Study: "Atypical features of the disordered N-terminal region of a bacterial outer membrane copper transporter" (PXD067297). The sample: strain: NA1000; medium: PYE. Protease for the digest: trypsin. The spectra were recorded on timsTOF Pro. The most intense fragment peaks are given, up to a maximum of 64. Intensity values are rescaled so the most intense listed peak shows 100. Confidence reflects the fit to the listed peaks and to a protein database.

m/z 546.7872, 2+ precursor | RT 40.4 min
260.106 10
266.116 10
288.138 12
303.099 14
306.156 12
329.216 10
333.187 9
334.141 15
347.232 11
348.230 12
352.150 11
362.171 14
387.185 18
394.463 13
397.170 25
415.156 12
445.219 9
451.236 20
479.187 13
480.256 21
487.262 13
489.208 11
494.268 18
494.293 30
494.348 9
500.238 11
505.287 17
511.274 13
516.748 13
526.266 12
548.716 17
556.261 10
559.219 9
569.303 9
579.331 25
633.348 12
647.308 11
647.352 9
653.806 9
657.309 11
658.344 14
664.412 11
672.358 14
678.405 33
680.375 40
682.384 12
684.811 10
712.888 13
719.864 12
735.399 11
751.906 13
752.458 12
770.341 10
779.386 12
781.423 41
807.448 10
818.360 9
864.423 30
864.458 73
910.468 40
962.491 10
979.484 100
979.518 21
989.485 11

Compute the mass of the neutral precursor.
Subtract 1.00728 from the m/z and multiply the result by 2: 1091.560 Da.

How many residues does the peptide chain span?
The peptide has 9 residues.

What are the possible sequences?
IDGEVVFWK
Assignment confidence: secure, 99%
Close rivals: none

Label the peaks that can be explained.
{"333.187": "y2", "397.170": "b4-H2O", "480.256": "y3", "579.331": "y4", "678.405": "y5", "807.448": "y6", "864.458": "y7", "979.484": "y8"}

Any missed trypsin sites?
Missed sites: 0.

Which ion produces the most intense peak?
m/z 979.484 is y8: the last 8 residues (DGEVVFWK), charge 1+.